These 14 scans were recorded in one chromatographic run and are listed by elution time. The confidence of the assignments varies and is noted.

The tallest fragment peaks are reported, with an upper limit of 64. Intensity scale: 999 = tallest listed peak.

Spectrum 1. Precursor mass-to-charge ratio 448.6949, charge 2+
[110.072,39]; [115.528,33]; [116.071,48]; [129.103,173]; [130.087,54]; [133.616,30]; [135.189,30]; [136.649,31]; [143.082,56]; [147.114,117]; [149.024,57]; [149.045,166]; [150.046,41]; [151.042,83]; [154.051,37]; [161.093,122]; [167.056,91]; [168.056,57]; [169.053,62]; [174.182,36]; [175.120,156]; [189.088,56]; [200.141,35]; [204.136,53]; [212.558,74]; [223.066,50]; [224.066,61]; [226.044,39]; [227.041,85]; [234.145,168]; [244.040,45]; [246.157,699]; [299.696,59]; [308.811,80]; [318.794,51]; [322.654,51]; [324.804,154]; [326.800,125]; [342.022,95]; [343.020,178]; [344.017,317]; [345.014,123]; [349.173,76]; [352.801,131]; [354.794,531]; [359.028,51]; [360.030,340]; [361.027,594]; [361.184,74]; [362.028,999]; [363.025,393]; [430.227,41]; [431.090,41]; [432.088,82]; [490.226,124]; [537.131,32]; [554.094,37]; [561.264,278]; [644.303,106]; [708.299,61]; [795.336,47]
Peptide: TSM(+15.99)AEGER
Est. probability: 90%
Bond coverage: 6 of 7 | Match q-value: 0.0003
What each peak is:
* 161.093 = a2
* 175.120 = y1
* 189.088 = b2
* 361.184 = y3
* 490.226 = y4
* 561.264 = y5
* 644.303 = y6-CH4SO
* 708.299 = y6
* 795.336 = y7

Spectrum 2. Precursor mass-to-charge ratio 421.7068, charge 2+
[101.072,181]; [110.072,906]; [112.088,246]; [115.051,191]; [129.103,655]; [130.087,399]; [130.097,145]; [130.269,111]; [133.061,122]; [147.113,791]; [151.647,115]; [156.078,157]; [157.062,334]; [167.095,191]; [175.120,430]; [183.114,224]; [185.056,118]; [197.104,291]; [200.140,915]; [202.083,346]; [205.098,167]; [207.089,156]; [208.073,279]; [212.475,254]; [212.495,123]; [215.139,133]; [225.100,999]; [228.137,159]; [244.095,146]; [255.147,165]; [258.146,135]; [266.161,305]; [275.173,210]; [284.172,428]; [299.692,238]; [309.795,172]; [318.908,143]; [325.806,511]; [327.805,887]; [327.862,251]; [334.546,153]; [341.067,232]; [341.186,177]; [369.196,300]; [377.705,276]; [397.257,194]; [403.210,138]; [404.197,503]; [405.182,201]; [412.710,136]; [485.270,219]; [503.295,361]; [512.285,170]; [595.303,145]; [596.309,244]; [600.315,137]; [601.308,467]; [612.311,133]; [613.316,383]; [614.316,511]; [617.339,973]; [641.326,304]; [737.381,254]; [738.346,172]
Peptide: SNEDLHK
Est. probability: 99%
Bond coverage: 5 of 6 | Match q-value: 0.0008
What each peak is:
* 110.072 = imm(H)
* 129.103 = y1-H2O
* 130.087 = y1-NH3
* 147.113 = y1
* 185.056 = b2-NH3
* 202.083 = b2
* 266.161 = y2-H2O
* 284.172 = y2
* 397.257 = y3
* 512.285 = y4
* 641.326 = y5
* 738.346 = y6-NH3

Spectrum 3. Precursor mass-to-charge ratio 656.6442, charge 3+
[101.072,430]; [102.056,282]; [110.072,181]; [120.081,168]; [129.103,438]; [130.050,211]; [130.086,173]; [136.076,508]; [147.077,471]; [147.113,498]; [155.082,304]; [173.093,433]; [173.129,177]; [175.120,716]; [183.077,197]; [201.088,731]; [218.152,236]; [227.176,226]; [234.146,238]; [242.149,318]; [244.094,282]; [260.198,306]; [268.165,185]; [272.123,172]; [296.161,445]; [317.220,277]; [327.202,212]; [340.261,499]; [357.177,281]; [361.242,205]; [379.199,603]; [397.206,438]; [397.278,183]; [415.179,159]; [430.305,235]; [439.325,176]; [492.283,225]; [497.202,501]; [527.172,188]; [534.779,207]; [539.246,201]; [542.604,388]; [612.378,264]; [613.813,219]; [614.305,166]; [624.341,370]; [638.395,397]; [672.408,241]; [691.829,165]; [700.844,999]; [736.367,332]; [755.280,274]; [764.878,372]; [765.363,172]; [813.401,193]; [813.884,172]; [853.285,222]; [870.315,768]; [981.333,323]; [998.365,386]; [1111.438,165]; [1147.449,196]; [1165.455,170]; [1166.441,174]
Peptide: (-17.03)-QSSGPGASSGTSGDHGELVVR
Est. probability: 90%
Bond coverage: 8 of 20 | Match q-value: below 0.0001
What each peak is:
* 101.072 = imm(Q)
* 102.056 = imm(E)
* 110.072 = imm(H)
* 175.120 = y1
* 497.202 = b6
* 534.779 = y10^2
* 613.813 = y12^2
* 672.408 = y6
* 700.844 = y14^2
* 736.367 = y15^2
* 764.878 = y16^2
* 813.401 = y17^2

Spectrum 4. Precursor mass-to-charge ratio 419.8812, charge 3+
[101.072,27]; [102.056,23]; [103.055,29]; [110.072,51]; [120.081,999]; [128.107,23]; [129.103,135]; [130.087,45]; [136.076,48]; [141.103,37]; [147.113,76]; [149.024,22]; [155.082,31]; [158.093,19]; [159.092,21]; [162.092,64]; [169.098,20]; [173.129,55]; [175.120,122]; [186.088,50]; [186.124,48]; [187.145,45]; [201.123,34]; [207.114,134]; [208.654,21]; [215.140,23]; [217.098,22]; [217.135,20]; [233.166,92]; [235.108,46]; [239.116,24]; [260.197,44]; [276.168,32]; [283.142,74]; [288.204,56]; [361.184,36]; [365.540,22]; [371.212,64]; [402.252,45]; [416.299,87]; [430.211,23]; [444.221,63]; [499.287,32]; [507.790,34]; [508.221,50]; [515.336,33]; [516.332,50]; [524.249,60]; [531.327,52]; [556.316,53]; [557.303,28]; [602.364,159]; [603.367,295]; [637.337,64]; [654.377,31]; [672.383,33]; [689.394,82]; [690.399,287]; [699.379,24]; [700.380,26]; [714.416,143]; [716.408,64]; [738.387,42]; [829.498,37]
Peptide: HTVGELLM(+15.99)ADR
Est. probability: 90%
Bond coverage: 6 of 10 | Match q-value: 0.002
What each peak is:
* 102.056 = imm(E)
* 110.072 = imm(H)
* 158.093 = y1-NH3
* 175.120 = y1
* 239.116 = b2
* 361.184 = y3
* 444.221 = y4-CH4SO
* 508.221 = y4
* 524.249 = b5
* 557.303 = y5-CH4SO
* 637.337 = b6
Likely co-fragmented peptide: FPGQLNADLRK, charge 3, m/z 420.24; its peaks: y1 147.113, y3 416.299, b4 430.211, y4 531.327, y5 602.364, y6 716.408, y7 829.498

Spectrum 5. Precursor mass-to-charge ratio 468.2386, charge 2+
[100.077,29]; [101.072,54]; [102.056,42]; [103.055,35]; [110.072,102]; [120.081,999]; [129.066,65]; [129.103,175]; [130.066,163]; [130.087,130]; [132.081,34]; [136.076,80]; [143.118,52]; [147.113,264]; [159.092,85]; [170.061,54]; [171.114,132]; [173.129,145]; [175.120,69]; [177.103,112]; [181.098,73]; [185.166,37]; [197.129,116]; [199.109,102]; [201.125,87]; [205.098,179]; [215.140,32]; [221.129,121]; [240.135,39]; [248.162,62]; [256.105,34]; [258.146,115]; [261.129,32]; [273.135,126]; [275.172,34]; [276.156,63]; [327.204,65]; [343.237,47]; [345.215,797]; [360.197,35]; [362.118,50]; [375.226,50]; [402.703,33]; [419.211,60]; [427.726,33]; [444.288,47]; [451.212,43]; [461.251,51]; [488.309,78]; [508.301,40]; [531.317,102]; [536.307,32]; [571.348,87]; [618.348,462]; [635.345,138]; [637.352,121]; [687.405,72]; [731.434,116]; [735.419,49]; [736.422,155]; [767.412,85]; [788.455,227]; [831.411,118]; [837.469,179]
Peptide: NWM(+15.99)LVEK
Est. probability: 90%
Bond coverage: 5 of 6 | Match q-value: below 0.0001
What each peak is:
* 102.056 = imm(E)
* 129.103 = y1-H2O
* 130.087 = y1-NH3
* 147.113 = y1
* 159.092 = imm(W)
* 258.146 = y2-H2O
* 273.135 = a2
* 276.156 = y2
* 375.226 = y3
* 402.703 = y6-NH3^2
* 488.309 = y4
* 571.348 = y5-CH4SO
* 635.345 = y5
Likely co-fragmented peptide: FGISSVPTK, charge 2, m/z 468.27; its peaks: b2 205.098, y2 248.162, y3 345.215, y5 531.317, y6 618.348, y7 731.434, y8 788.455

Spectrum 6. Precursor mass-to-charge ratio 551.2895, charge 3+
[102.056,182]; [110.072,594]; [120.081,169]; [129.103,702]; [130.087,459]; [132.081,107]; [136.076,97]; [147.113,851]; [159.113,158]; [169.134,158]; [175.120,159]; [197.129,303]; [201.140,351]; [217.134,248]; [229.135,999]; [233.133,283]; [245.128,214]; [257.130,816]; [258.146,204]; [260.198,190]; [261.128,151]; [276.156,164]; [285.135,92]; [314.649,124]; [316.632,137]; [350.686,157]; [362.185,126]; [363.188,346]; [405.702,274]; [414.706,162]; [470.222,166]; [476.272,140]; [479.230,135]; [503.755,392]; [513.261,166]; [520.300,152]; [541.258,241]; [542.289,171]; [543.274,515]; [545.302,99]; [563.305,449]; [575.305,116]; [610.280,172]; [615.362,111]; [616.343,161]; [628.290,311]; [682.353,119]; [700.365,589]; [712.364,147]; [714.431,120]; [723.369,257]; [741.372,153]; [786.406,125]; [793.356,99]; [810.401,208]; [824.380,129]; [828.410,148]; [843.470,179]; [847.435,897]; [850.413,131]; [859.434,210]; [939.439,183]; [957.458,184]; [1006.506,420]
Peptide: VPPPPQSVSM(+15.99)AEQLR
Est. probability: 90%
Bond coverage: 5 of 14 | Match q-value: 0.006
What each peak is:
* 102.056 = imm(E)
* 169.134 = a2
* 175.120 = y1
* 197.129 = b2
* 545.302 = y4
* 616.343 = b6
* 850.413 = y7

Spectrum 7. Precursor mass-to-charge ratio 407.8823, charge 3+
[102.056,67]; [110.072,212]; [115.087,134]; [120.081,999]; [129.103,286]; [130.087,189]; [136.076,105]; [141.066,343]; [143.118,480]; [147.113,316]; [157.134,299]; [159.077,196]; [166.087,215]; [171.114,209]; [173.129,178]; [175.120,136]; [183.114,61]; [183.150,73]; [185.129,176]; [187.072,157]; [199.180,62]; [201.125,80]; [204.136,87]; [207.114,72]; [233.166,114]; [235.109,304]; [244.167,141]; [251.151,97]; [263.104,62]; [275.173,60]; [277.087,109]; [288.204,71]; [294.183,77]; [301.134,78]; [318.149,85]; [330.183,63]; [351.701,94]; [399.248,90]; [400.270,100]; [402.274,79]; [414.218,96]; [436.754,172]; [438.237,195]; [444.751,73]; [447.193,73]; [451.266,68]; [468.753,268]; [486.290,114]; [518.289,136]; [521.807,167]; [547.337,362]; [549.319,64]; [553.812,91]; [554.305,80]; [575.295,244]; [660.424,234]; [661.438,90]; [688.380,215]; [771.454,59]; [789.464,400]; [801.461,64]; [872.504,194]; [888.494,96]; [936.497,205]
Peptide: GM(+15.99)LEKIDMIR
Est. probability: 60%
Alternative assignments: GMLEKIDM(+15.99)IR, probability 10%
What each peak is for the first candidate:
* 102.056 = imm(E)
* 141.066 = b2-CH4SO
* 175.120 = y1
* 288.204 = y2
* 318.149 = b3
* 447.193 = b4
* 575.295 = b5
* 688.380 = b6
Likely co-fragmented peptide: IAVM(+15.99)ELFRPK, charge 3, m/z 407.24; its peaks: y1 147.113, b2 185.129, y2 244.167, y3 400.270, y4 547.337, y5 660.424, y6 789.464, y7 936.497

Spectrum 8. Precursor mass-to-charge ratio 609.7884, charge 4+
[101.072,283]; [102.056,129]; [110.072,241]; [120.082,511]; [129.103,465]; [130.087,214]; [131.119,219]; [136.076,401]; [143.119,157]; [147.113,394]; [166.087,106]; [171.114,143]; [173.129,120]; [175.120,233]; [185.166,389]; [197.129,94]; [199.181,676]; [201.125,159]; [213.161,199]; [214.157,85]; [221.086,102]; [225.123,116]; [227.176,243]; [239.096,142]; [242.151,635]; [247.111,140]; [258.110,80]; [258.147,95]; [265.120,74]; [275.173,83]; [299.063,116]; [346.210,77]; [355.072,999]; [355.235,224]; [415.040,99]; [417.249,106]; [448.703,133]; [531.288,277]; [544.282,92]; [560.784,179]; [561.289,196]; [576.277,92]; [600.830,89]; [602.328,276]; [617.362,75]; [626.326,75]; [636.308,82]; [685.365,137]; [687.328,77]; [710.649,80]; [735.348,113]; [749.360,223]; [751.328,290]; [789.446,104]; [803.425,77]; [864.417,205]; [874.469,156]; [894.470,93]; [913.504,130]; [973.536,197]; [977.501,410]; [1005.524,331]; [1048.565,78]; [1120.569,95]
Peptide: ILQEYVEHQVDDAM(+15.99)M(+15.99)ANAAQK
Est. probability: 99%
Bond coverage: 11 of 20 | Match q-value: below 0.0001
What each peak is:
* 101.072 = imm(Q)
* 102.056 = imm(E)
* 110.072 = imm(H)
* 129.103 = y1-H2O
* 130.087 = y1-NH3
* 136.076 = imm(Y)
* 147.113 = y1
* 199.181 = a2
* 227.176 = b2
* 258.147 = y2-NH3
* 275.173 = y2
* 346.210 = y3
* 355.235 = b3
* 417.249 = y4
* 448.703 = y8^2
* 531.288 = y5
* 602.328 = y6
* 685.365 = y7-CH4SO
* 735.348 = b12^2
* 749.360 = y7

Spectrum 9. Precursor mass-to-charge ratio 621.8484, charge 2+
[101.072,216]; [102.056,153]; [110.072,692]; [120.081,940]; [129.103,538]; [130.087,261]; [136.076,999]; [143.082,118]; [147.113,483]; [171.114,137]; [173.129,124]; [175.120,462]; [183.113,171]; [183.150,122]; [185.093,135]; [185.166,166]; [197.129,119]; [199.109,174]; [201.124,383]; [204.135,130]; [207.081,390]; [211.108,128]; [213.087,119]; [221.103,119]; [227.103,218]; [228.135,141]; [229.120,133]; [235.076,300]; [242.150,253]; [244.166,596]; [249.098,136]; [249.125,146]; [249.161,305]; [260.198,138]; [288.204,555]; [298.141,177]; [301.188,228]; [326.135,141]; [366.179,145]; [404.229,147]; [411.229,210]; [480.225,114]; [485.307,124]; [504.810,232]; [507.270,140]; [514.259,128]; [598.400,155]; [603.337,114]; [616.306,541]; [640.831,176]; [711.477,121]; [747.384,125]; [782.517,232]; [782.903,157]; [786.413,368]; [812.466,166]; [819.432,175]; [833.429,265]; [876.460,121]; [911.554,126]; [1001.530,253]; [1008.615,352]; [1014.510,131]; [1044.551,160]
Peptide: M(+15.99)SPEALILQPK
Est. probability: 99%
Bond coverage: 8 of 10 | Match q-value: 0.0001
What each peak is:
* 101.072 = imm(Q)
* 102.056 = imm(E)
* 129.103 = y1-H2O
* 130.087 = y1-NH3
* 147.113 = y1
* 207.081 = a2
* 235.076 = b2
* 244.166 = y2
* 298.141 = internal PEA
* 411.229 = internal PEAL
* 485.307 = y4
* 504.810 = y9^2
* 598.400 = y5
* 711.477 = y6
* 782.517 = y7
* 911.554 = y8
* 1008.615 = y9

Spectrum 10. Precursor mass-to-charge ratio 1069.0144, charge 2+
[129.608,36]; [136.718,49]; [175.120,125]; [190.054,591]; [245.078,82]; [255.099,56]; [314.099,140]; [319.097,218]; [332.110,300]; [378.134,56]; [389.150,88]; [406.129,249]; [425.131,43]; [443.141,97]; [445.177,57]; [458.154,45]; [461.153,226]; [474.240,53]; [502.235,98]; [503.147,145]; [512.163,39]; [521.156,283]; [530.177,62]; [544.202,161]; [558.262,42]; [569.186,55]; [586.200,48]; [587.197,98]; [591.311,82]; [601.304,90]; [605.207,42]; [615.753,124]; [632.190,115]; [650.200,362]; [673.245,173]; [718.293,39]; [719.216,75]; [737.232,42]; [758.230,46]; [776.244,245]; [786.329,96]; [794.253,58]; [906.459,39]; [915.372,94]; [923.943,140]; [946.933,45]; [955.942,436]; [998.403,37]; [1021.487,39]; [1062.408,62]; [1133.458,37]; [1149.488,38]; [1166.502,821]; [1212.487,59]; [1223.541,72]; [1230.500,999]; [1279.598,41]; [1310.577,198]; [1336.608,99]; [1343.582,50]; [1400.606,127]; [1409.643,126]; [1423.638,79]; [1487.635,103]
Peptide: ILPGSM(+15.99)IVSSDDTVDSTIDR
Est. probability: 90%
Bond coverage: 8 of 19 | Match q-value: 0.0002
What each peak is:
* 175.120 = y1
* 591.311 = y5
* 906.459 = y8
* 923.943 = y18-CH4SO^2
* 946.933 = y18-H2O^2
* 955.942 = y18^2
* 1021.487 = y9
* 1223.541 = y11
* 1310.577 = y12
* 1409.643 = y13

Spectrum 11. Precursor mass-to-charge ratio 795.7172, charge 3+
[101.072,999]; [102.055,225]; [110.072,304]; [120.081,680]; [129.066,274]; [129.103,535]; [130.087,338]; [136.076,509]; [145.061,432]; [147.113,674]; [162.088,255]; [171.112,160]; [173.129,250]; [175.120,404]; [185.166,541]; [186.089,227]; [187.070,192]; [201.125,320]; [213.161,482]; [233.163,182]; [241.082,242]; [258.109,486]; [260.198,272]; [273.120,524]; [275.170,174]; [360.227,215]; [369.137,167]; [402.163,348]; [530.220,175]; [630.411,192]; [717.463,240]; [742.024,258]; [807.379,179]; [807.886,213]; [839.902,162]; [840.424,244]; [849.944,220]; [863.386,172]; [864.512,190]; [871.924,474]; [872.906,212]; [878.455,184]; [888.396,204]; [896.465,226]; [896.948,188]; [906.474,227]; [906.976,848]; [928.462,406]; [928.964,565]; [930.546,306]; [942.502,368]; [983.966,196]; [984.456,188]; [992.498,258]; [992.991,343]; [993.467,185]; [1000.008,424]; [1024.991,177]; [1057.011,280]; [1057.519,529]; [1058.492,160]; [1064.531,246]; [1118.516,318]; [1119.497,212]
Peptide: SGQEQIEDRDTM(+15.99)DFSGLSLIK
Est. probability: 99%
Bond coverage: 10 of 20 | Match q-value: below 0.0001
What each peak is:
* 101.072 = imm(Q)
* 102.055 = imm(E)
* 120.081 = imm(F)
* 129.103 = y1-H2O
* 130.087 = y1-NH3
* 145.061 = b2
* 147.113 = y1
* 260.198 = y2
* 273.120 = b3
* 402.163 = b4
* 530.220 = b5
* 630.411 = y6
* 717.463 = y7
* 864.512 = y8
* 871.924 = y15^2
* 896.465 = y16-CH4SO^2
* 928.462 = y16^2
* 928.964 = y16^2 13C
* 983.966 = y17-NH3^2
* 992.498 = y17^2
* 992.991 = y17^2 13C
* 1057.011 = y18^2
* 1057.519 = y18^2 13C

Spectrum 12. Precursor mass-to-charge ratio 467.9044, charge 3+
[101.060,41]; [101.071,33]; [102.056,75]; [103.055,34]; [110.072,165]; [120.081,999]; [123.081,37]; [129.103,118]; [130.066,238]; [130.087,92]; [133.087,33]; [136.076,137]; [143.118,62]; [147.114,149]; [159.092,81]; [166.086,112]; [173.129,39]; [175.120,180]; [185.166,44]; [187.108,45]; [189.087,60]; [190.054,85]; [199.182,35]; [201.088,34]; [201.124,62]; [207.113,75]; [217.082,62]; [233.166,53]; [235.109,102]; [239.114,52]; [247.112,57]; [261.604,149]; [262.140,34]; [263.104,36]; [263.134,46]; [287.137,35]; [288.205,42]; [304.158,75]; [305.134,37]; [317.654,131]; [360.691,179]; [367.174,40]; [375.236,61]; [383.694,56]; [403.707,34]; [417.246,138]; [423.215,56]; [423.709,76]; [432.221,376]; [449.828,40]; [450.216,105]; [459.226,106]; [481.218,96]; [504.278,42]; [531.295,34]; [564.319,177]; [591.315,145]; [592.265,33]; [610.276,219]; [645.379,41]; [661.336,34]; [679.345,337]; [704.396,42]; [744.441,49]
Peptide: HTQWGIDFLER
Est. probability: 99%
Bond coverage: 8 of 10 | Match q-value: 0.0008
What each peak is:
* 101.071 = imm(Q)
* 102.056 = imm(E)
* 110.072 = imm(H)
* 120.081 = imm(F)
* 159.092 = imm(W)
* 175.120 = y1
* 239.114 = b2
* 287.137 = y2-NH3
* 304.158 = y2
* 367.174 = b3
* 417.246 = y3
* 564.319 = y4
* 592.265 = b5-H2O
* 610.276 = b5
* 661.336 = y5-H2O
* 679.345 = y5

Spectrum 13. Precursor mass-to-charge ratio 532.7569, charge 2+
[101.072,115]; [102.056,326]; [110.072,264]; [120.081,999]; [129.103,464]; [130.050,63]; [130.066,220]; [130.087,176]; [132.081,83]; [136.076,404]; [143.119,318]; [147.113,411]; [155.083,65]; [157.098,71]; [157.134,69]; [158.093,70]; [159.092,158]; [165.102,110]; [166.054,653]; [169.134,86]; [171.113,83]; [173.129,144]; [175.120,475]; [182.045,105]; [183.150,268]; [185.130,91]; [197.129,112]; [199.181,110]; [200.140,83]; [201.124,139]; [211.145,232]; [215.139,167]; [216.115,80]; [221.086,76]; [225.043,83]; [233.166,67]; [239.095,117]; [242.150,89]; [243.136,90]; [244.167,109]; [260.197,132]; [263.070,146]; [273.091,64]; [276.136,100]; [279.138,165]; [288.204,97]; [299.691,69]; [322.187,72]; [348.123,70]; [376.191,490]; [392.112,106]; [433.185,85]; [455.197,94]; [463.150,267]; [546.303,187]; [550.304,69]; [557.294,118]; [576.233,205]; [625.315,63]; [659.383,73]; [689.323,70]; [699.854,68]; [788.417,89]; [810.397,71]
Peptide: EM(+15.99)DALINSR
Est. probability: 98%
Bond coverage: 6 of 8 | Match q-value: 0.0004
What each peak is:
* 102.056 = a1
* 158.093 = y1-NH3
* 175.120 = y1
* 376.191 = y3
* 392.112 = b3
* 463.150 = b4
* 576.233 = b5
* 625.315 = b6-CH4SO
* 689.323 = b6
* 788.417 = y7

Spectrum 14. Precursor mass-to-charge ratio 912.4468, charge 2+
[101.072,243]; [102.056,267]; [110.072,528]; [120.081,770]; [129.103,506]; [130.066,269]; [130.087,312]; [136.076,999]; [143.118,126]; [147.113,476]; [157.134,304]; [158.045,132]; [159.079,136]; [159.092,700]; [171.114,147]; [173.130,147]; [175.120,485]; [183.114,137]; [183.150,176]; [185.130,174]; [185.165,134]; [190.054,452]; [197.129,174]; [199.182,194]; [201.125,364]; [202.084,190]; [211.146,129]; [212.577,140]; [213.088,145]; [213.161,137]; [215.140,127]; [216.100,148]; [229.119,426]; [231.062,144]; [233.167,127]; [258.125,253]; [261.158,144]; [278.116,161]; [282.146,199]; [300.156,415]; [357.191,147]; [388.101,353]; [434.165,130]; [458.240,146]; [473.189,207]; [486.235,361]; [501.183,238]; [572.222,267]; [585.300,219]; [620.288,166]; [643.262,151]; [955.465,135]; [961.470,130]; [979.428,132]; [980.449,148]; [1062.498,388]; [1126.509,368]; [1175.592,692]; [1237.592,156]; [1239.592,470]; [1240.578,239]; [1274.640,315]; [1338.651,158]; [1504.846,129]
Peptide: EVAWVIFDEIHYM(+15.99)R
Est. probability: 98%
Bond coverage: 7 of 13 | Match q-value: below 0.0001
What each peak is:
* 102.056 = a1
* 110.072 = imm(H)
* 120.081 = imm(F)
* 136.076 = imm(Y)
* 143.118 = internal VA-CO
* 159.092 = imm(W)
* 171.114 = internal VA
* 175.120 = y1
* 185.165 = internal VI-CO
* 201.125 = a2
* 213.161 = internal VI
* 229.119 = b2
* 233.167 = internal IF-CO
* 258.125 = internal AW
* 261.158 = internal IF
* 282.146 = b3-H2O
* 300.156 = b3
* 357.191 = internal VAW
* 458.240 = a4
* 486.235 = b4
* 585.300 = b5
* 620.288 = y9^2
* 979.428 = y7
* 1062.498 = y8-CH4SO
* 1126.509 = y8
* 1175.592 = y9-CH4SO
* 1239.592 = y9
* 1338.651 = y10

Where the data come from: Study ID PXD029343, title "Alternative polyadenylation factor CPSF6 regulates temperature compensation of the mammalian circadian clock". The specimen is from Homo sapiens. The study asks how knockdown of the polyadenylation factor CPSF6 alters temperature compensation of the circadian clock in human U-2 OS cells. Control (non-silencing shRNA) and CPSF6 knockdown cells were grown at 32, 37 and 39 °C in four replicates each. Proteomes were compared alongside 3′-end RNA-seq. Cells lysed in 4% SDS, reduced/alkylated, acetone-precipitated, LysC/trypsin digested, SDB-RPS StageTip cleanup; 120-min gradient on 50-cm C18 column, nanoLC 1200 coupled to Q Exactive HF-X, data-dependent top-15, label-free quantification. Conditions of this sample: strain: U-2 OS; material: cells. The digesting enzyme was trypsin. Fragmentation was carried out by HCD.